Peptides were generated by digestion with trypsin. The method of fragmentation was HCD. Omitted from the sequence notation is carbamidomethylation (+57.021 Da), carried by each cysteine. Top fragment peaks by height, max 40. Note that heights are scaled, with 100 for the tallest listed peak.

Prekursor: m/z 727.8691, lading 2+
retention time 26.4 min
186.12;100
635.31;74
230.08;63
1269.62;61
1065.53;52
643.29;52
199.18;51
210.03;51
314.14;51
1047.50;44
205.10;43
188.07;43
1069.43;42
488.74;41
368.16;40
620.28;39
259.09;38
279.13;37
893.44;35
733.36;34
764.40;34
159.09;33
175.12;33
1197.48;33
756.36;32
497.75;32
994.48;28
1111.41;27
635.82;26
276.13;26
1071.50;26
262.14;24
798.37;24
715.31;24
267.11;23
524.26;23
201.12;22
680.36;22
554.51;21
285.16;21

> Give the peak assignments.
W immonium = 159.09 | b2+ = 186.12 | y1+ = 205.10 | y2+ = 276.13 | PTD internal = 314.14 | HET internal = 368.16 | y11++ = 635.31 | y5+ = 643.29 | y6+ = 756.36 | y9+ = 1071.50 | y11+ = 1269.62

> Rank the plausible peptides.
1) GKPTDLSIHETAW - very strong

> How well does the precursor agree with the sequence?
Referenced to the computed m/z of 727.8673, the error is +2.4 ppm.